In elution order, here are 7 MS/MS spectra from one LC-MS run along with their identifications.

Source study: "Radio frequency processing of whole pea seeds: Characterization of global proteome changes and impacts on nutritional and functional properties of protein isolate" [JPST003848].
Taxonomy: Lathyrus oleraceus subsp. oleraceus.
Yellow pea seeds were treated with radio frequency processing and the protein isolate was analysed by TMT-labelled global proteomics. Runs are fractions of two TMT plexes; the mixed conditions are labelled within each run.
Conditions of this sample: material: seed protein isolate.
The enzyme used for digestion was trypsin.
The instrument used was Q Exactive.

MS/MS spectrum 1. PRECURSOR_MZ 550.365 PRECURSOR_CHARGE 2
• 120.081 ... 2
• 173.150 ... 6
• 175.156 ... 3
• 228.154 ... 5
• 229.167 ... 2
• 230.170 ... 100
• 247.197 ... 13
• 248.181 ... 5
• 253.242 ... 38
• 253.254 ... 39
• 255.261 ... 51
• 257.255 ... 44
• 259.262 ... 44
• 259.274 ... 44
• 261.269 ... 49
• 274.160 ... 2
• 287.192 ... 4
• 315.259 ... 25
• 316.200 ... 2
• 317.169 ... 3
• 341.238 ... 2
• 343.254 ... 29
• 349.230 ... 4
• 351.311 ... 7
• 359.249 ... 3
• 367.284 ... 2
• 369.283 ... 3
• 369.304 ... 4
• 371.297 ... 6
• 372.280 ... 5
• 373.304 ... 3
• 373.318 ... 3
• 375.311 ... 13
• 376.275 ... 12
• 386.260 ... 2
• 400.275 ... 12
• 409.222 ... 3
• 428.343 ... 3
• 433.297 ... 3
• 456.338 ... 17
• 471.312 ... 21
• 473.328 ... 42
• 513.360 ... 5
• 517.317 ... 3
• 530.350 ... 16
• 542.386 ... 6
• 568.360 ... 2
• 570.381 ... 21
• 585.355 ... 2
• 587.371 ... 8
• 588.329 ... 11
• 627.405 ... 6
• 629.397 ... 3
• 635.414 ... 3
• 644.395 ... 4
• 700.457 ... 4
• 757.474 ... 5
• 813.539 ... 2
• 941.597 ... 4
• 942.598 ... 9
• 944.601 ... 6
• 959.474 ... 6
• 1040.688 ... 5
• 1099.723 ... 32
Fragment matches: 376.275 [y1 +K(tmt)], 433.297 [y2 +G], 700.457 [y5 +PLG], 757.474 [y6 +G], 343.254 [b1 +(tmt)-L], 400.275 [b2 +G], 359.249 [y1-NH3], 315.259 [a1], 372.280 [a2], 1099.723 [p], 230.170 [intact tag]
Suggested sequence: (tmt)-LGPLGGK(tmt)
How sure: 85%
Bond coverage: 4 of 6 | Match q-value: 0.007 | Taxon: Pisum sativum | Observed mass: 1098.715 Da

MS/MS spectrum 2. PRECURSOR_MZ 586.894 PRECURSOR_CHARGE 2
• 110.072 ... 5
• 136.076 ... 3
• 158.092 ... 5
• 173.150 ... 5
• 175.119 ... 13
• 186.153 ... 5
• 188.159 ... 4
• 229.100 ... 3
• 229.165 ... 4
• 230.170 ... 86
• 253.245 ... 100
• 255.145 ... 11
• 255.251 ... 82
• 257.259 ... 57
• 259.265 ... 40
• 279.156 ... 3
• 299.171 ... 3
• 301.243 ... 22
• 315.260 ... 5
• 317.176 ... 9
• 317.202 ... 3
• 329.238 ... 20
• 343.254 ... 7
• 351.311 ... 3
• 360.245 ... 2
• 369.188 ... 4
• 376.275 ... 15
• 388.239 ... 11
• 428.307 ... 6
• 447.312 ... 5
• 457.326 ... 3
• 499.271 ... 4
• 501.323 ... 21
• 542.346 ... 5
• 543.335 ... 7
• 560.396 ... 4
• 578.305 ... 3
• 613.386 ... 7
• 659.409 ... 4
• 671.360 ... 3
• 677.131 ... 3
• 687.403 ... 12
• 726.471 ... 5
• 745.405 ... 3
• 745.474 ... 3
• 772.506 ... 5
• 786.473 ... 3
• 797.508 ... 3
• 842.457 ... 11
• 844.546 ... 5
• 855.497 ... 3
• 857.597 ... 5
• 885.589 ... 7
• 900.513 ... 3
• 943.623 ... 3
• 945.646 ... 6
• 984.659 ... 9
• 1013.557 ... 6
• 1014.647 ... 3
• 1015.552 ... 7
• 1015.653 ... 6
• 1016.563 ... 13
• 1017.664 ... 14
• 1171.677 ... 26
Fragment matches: 376.275 [y1 +K(tmt)], 447.312 [y2 +A], 560.396 [y3 +L], 745.474 [y5 +NA], 844.546 [y6 +V], 329.238 [b1 +(tmt)-V], 428.307 [b2 +V], 542.346 [b3 +N], 613.386 [b4 +A], 726.471 [b5 +L], 797.508 [b6 +A], 301.243 [a1], 230.170 [intact tag]
Suggested sequence: (tmt)-VVNALAK(tmt)
How sure: 90%
Bond coverage: 6 of 6 | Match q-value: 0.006 | Observed mass: 1171.773 Da

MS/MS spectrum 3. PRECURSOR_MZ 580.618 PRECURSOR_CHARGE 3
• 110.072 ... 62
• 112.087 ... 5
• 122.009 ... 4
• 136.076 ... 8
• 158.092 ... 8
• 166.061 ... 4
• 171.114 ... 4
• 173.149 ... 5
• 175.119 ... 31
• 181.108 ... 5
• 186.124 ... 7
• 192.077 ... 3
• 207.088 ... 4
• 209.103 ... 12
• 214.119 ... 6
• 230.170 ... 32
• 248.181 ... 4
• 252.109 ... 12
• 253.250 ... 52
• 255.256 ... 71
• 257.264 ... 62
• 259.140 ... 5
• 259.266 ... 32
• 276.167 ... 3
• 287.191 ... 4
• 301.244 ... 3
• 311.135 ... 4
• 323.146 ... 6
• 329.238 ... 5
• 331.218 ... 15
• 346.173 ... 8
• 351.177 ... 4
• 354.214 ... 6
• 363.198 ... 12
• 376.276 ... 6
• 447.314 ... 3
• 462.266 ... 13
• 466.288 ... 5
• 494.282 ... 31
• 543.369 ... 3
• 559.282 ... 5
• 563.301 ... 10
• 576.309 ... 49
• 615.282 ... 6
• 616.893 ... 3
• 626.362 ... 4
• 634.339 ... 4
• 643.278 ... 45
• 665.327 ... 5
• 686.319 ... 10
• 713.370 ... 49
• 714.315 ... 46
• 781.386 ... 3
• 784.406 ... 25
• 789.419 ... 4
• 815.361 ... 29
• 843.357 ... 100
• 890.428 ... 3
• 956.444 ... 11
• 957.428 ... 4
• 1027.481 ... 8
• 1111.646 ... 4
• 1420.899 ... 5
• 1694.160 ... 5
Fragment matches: 175.119 [y1 +R], 276.167 [y2 +T], 363.198 [y3 +S], 462.266 [y4 +V], 576.309 [y5 +N], 713.370 [y6 +H], 784.406 [y7 +A], 331.218 [b1 +[+229.1629]-T], 494.282 [b2 +Y], 643.278 [b3 +C[+45.9877]], 714.315 [b4 +A], 843.357 [b5 +E], 956.444 [b6 +I], 1027.481 [b7 +A], 158.092 [y1-NH3], 259.140 [y2-NH3], 346.173 [y3-NH3], 559.282 [y5-NH3], 466.288 [a2], 615.282 [a3], 686.319 [a4], 815.361 [a5], 181.108 [int(AH-CO)], 186.124 [int(NV-CO)], 209.103 [int(AH)], 214.119 [int(NV)], 252.109 [int(HN)], 323.146 [int(AHN)], 351.177 [int(HNV)], 110.072 [immonium H], 112.087 [immonium R-NH3], 136.076 [immonium Y], 230.170 [intact tag]
Suggested sequence: [+229.1629]-TYC[+45.9877]AEIAHNVSTR
How sure: 90%
Observed mass: 1738.832 Da

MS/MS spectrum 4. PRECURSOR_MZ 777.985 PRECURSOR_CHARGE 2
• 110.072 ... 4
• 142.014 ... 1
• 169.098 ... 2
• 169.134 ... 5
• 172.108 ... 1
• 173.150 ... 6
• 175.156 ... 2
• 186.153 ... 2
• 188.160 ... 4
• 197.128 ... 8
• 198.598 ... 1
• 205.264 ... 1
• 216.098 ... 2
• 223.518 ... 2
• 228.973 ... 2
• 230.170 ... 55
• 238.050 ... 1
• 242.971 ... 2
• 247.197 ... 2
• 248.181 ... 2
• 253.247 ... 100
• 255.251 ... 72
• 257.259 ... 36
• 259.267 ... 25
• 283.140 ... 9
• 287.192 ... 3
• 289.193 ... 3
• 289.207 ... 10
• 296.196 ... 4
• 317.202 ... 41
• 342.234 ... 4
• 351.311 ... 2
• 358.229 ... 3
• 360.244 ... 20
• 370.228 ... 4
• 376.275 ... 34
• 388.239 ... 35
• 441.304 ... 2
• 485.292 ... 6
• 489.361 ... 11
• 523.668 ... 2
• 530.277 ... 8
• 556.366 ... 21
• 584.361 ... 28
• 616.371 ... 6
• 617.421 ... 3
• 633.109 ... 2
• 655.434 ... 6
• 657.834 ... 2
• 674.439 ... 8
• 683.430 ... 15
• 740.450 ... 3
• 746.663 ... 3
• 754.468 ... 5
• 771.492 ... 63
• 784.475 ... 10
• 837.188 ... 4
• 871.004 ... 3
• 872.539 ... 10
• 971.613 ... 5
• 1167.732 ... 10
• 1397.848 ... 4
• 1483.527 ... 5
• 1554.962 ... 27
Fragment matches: 376.275 [y1 +K(tmt)], 489.361 [y2 +I], 617.421 [y3 +Q], 674.439 [y4 +G], 771.492 [y5 +P], 872.539 [y6 +T], 971.613 [y7 +V], 1167.732 [y9 +PV], 317.202 [b1 +(tmt)-S], 388.239 [b2 +A], 485.292 [b3 +P], 584.361 [b4 +V], 683.430 [b5 +V], 784.475 [b6 +T], 754.468 [y5-NH3], 370.228 [b2-H2O], 289.207 [a1], 360.244 [a2], 556.366 [a4], 655.434 [a5], 1554.962 [p], 169.098 [int(AP)], 169.134 [int(PV-CO)], 197.128 [int(PV)], 283.140 [int(PGQ)], 296.196 [int(PVV)], 230.170 [intact tag]
Suggested sequence: (tmt)-SAPVVTPGQIK(tmt)
How sure: 99%
Bond coverage: 10 of 10 | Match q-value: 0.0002 | Taxon: Pisum sativum | Observed mass: 1553.955 Da

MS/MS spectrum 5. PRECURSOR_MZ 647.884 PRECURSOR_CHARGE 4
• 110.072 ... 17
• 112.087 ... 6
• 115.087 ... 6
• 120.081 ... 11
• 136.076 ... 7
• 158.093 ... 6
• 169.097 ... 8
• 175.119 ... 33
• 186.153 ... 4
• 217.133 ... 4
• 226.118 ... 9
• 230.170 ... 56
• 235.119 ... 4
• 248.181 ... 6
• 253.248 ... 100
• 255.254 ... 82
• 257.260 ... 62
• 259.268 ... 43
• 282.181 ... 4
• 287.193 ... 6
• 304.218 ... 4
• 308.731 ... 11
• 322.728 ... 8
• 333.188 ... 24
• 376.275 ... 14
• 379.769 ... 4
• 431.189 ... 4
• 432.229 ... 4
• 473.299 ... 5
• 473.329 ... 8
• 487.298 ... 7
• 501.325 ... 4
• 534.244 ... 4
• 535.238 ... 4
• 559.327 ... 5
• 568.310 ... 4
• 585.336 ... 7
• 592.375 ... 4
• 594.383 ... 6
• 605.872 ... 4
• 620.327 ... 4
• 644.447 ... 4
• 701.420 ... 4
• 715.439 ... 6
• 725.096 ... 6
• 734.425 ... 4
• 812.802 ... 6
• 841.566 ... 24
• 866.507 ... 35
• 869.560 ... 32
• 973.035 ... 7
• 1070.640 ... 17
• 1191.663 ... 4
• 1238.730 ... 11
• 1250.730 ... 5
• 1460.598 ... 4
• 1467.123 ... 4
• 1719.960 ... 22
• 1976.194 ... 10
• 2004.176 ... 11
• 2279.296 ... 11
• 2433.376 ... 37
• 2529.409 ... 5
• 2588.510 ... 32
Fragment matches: 175.119 [y1 +R], 585.336 [y5], 866.507 [y8 +PAL], 1719.960 [y15], 973.035 [y17²⁺ +PQ], 287.193 [b1 +(tmt)-G], 644.447 [b2 +K(tmt)], 322.728 [b2²⁺], 869.560 [b4 +PQ], 605.872 [b7²⁺ +PPF], 734.425 [b9²⁺ +EQ], 2004.176 [b14], 158.093 [y1-NH3], 568.310 [y5-NH3], 841.566 [a4], 1976.194 [a14], 2588.510 [p], 282.181 [int(PAL)], 112.087 [immonium R-NH3], 120.081 [immonium F], 230.170 [intact tag]
Suggested sequence: (tmt)-GK(tmt)PQPPFEQVRPALPALER
How sure: 90%
Bond coverage: 8 of 18 | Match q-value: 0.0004 | Taxon: Pisum sativum | Observed mass: 2587.507 Da

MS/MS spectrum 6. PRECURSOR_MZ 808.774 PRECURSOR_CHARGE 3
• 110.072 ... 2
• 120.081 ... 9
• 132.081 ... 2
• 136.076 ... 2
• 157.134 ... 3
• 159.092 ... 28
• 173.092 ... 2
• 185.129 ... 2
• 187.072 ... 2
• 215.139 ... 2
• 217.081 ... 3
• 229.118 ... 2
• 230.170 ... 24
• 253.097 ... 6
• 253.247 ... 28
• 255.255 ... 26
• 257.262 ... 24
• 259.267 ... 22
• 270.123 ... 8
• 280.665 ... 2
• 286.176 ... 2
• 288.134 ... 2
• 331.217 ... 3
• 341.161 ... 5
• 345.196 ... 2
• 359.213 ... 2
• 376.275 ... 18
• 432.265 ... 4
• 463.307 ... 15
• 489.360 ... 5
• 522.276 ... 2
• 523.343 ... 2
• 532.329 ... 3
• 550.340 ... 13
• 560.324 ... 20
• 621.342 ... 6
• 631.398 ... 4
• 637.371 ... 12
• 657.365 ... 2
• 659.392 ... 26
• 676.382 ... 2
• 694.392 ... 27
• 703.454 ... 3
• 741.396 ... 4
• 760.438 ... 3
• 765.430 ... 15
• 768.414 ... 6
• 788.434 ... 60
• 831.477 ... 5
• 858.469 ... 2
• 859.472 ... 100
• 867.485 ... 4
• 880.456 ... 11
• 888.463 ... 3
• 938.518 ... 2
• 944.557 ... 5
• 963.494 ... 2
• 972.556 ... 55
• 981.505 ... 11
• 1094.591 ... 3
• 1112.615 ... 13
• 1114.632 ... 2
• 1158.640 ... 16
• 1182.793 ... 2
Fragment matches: 376.275 [y1 +K(tmt)], 463.307 [y2 +S], 550.340 [y3 +S], 637.371 [y4 +S], 694.392 [y5 +G], 765.430 [y6 +A], 880.456 [y7 +D], 981.505 [y8 +T], 1094.591 [y9 +L], 331.217 [b1 +(tmt)-T], 432.265 [b2 +T], 560.324 [b3 +Q], 659.392 [b4 +V], 788.434 [b5 +E], 859.472 [b6 +A], 972.556 [b7 +I], 1158.640 [b8 +W], 676.382 [y5-H2O], 963.494 [y8-H2O], 532.329 [a3], 631.398 [a4], 760.438 [a5], 831.477 [a6], 944.557 [a7], 157.134 [int(AI-CO)], 173.092 [int(TA)], 185.129 [int(AI)], 187.072 [int(DA)], 215.139 [int(LT)], 217.081 [int(TD)], 229.118 [int(VE)], 270.123 [int(WT-H2O)], 286.176 [int(TAL)], 288.134 [int(WT)], 159.092 [immonium W], 230.170 [intact tag]
Suggested sequence: (tmt)-TTQVEAIWTALTDAGSSSK(tmt)
How sure: 99%
Bond coverage: 17 of 18 | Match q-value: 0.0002 | Taxon: Pisum sativum | Observed mass: 2423.300 Da

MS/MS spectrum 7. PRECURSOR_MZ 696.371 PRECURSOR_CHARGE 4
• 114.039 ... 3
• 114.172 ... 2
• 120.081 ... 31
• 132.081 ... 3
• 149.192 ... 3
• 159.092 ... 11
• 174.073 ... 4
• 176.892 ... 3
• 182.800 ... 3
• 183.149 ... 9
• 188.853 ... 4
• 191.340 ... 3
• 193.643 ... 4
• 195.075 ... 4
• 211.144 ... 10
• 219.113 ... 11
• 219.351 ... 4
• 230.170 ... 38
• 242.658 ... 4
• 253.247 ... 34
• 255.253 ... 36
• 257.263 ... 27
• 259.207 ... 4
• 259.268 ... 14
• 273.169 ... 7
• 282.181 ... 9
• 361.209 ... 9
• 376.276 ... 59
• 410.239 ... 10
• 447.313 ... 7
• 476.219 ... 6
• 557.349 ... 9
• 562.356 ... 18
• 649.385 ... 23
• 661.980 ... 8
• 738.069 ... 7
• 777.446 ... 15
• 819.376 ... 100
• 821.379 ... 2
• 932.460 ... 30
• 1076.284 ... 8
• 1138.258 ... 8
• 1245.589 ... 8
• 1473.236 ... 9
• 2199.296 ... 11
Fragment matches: 376.276 [y1 +K(tmt)], 562.356 [y2 +W], 649.385 [y3 +S], 777.446 [y5 +GA], 361.209 [b1 +(tmt)-M], 819.376 [b5], 932.460 [b6 +I], 273.169 [y2-NH3²⁺], 183.149 [int(IP-CO)], 211.144 [int(IP)], 219.113 [int(FA)], 282.181 [int(PLA)], 410.239 [int(PLAQ)], 120.081 [immonium F], 159.092 [immonium W], 230.170 [intact tag]
Suggested sequence: (tmt)-MLDDDIPLAQFAVAFEGASWK(tmt)
How sure: 90%
Bond coverage: 7 of 20 | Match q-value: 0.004 | Taxon: Pisum sativum | Observed mass: 2781.455 Da